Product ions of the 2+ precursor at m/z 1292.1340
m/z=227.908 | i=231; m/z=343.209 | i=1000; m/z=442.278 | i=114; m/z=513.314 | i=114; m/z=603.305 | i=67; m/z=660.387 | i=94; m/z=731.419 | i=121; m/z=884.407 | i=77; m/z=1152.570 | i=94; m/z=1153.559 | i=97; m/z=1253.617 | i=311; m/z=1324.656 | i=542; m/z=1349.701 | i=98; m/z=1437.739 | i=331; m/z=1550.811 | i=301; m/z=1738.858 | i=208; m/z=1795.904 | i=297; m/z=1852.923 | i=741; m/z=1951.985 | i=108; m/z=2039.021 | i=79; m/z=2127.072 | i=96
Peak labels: y3 (343.209), y4 (442.278), y5 (513.314), y6 (660.387), y7 (731.419), y10 (1152.570), y11 (1253.617), y12 (1324.656), y13 (1437.739), y14 (1550.811), y17 (1795.904), y18 (1852.923), y19 (1951.985), y20 (2039.021), b11-18 (884.407)
Peptide call: IDAGTSSVGGGMLLATYEEAFAVPAR
How sure: highly likely, 90%
Runners-up: -
Mods: none
Formula: C113H179N29O38S
Calculated monoisotopic mass: 2582.2687 Da
Mass error: -5.9 ppm
Bonds covered: 14 of 25
From protein: Alpha-2-macroglobulin (MXAN_2417, Q1D9N6)
Protein positions: 376-401
Taxon: Myxococcus xanthus
Neutral mass: 2582.253 Da

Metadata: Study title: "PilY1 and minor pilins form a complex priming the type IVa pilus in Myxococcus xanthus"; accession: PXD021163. Sample from Myxococcus xanthus DK 1622. Sample details: strain: DK1622 derivative. Protein digestion was performed with trypsin. Measured on Q Exactive.